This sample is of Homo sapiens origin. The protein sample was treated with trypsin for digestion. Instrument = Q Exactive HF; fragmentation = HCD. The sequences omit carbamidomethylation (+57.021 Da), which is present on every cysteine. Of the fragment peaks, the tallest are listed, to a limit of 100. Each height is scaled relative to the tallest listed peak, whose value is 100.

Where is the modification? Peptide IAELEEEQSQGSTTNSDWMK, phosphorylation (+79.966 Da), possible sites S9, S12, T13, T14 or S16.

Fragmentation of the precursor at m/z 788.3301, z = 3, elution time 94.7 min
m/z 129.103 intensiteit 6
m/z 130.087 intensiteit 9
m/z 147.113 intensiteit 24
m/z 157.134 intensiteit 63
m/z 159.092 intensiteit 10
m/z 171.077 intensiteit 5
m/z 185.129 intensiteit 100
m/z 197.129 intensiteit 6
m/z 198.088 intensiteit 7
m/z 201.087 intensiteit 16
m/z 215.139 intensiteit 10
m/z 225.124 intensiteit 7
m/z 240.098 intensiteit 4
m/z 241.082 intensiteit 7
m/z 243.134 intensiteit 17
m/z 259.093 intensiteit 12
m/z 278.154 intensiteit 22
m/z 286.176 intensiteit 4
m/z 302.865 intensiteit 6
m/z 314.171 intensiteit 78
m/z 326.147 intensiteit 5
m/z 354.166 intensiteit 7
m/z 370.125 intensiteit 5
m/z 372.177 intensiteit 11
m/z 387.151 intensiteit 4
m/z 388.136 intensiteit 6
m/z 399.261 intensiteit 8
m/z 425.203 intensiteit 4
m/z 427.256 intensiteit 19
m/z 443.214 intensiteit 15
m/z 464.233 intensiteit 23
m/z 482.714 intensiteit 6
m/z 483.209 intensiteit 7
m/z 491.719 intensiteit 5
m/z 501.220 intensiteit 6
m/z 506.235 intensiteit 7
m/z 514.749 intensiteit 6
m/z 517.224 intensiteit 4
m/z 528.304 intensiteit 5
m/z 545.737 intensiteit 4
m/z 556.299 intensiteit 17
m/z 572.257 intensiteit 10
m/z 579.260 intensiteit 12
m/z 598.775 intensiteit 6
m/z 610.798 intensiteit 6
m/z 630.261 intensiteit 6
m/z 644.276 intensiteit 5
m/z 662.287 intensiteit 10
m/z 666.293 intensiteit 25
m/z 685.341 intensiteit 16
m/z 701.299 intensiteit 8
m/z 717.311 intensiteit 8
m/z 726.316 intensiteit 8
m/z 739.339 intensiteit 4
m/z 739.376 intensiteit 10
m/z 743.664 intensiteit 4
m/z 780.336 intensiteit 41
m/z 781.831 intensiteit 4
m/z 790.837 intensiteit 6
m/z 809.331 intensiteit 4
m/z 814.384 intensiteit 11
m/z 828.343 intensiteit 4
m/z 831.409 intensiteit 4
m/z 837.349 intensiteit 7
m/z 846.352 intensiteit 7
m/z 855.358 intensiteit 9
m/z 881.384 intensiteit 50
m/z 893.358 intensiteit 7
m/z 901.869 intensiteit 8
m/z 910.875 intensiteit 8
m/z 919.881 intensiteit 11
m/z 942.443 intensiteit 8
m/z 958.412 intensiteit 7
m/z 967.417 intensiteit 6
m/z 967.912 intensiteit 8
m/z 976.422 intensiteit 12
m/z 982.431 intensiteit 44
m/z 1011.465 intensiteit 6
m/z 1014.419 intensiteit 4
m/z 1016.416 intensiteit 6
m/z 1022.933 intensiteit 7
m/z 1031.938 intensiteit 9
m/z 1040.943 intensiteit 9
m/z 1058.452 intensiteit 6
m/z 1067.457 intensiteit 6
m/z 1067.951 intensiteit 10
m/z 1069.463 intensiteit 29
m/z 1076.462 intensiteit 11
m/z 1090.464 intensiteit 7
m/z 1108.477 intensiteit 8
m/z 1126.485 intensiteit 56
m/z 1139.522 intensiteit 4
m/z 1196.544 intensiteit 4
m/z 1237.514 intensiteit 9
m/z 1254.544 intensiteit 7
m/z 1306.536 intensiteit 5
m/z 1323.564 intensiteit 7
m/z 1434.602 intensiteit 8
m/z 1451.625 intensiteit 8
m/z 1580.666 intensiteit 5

The modification sits at S9, so the peptide is IAELEEEQS(ph)QGSTTNSDWMK. Putting the modification on S9 matches y(9) at 1069.463, y(10) at 1126.485 and y(11) at 1254.544; putting it on S12 does not. A modification at S9 accounts for y(8) at 982.431, y(9) at 1069.463 and y(10) at 1126.485, whereas one at T13 does not. Take y(7) at 881.384, y(8) at 982.431 and y(10) at 1126.485: this evidence fits S9 and not T14.

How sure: very high, 99%
Assignments:
185.129 → b(2)
314.171 → b(3)
157.134 → a(2)
1126.485 → y(10)
881.384 → y(7)
982.431 → y(8)
780.336 → y(6)
1069.463 → y(9)
666.293 → y(5)
147.113 → y(1)
464.233 → y(3)
278.154 → y(2)
427.256 → b(4)
556.299 → b(5)
243.134 → internal EL
201.087 → internal AE
685.341 → b(6)
443.214 → internal AELE
579.260 → y(4)
976.422 → y(17)-H3PO4²⁺
259.093 → internal EE
1076.462 → y(19)-H3PO4²⁺
919.881 → y(16)-H3PO4²⁺
814.384 → b(7)
372.177 → internal ELE
215.139 → internal EL-CO
662.287 → y(12)-H3PO4²⁺
159.092 → Imm-W
130.087 → y(1)-NH3
1040.943 → y(18)-H3PO4²⁺
855.358 → y(15)-H3PO4²⁺
1108.477 → y(10)-H2O
1451.625 → y(13)-H3PO4
942.443 → b(8)
399.261 → a(4)
726.316 → y(13)-H3PO4²⁺
241.082 → internal EE-H2O
1323.564 → y(12)-H3PO4
354.166 → internal ELE-H2O
483.209 → y(8)-NH3²⁺
1254.544 → y(11)
225.124 → internal EL-H2O
501.220 → internal ELEE
388.136 → internal EEE
482.714 → y(8)-H2O²⁺
790.837 → y(14)-H3PO4²⁺
1011.465 → b(9)-H3PO4
129.103 → y(1)-H2O
1580.666 → y(14)-H3PO4
491.719 → y(8)²⁺
528.304 → a(5)
370.125 → internal EEE-H2O
1196.544 → b(11)-H3PO4
286.176 → a(3)
387.151 → internal EEQ
1139.522 → b(10)-H3PO4